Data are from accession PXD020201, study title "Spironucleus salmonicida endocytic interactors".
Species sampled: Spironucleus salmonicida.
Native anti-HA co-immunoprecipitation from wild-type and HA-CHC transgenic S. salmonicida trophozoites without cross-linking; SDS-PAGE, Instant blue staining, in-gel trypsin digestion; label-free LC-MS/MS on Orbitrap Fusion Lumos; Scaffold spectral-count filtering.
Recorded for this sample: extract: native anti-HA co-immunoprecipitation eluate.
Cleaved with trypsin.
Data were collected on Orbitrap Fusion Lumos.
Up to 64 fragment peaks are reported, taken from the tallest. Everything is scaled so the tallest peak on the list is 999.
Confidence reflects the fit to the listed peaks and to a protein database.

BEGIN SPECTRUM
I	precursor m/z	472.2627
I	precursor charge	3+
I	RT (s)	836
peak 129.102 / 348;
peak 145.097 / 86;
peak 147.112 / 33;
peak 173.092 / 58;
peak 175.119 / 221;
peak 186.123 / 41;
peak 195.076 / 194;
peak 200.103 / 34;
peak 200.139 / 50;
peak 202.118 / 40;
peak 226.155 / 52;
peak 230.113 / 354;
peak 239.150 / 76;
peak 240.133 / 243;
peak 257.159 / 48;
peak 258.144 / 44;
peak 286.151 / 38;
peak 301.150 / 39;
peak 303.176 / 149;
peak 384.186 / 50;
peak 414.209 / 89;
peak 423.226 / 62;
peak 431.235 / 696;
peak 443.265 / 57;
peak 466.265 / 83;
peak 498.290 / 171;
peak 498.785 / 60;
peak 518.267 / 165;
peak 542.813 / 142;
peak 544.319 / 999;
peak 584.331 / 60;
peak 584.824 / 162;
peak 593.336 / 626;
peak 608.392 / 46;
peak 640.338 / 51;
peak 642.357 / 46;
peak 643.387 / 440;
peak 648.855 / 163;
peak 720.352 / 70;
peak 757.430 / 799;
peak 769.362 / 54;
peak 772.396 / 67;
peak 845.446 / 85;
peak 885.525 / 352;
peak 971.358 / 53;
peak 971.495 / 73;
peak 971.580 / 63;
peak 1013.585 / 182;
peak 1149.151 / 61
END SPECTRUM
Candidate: TQTAQKNVIQQR
Posterior probability: 99%
Chemical formula: C58H103N21O20
Monoisotopic mass: 1413.7688 Da
Precursor mass error: -1.8 ppm
Cleavages seen: 10 of 11
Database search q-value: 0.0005
Protein's organism: Spironucleus salmonicida
Peak labels:
145.097 → int(TA-28)
173.092 → int(TA)
175.119 → y1
200.103 → int(AQ)
202.118 → a2
230.113 → b2
257.159 → int(QK)
286.151 → y2-17
301.150 → int(QTA)
303.176 → y2
384.186 → b4-18
414.209 → y3-17
431.235 → y3
443.265 → y7^2
498.785 → y8-17^2
542.813 → y9^2
544.319 → y4
584.331 → y10-18^2
584.824 → y10-17^2
593.336 → y10^2
640.338 → b6-18
643.387 → y5
648.855 → y11-17^2
757.430 → y6
772.396 → b7
885.525 → y7
1013.585 → y8